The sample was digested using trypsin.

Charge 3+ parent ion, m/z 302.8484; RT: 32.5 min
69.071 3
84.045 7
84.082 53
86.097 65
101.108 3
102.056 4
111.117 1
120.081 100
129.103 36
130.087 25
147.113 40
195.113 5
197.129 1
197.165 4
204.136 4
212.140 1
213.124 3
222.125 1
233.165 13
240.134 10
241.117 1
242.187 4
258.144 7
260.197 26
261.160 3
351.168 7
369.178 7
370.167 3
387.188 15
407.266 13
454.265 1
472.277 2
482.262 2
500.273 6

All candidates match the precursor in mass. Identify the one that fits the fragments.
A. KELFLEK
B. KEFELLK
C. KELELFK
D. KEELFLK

Final answer: D, KEELFLK.

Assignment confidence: 99%
Ions assigned:
84.045: imm. E-18
84.082: imm. K-17
86.097: imm. L/I
101.108: a(1)
102.056: imm. E
120.081: imm. F
129.103: y(1)-18
130.087: y(1)-17
147.113: y(1)
204.136: y(3)(2+)
233.165: int. LF-28
240.134: b(2)-18
241.117: b(2)-17
242.187: y(2)-18
258.144: b(2)
260.197: y(2)
261.160: int. LF
369.178: b(3)-18
387.188: b(3)
407.266: y(3)
472.277: a(4)
482.262: b(4)-18
500.273: b(4)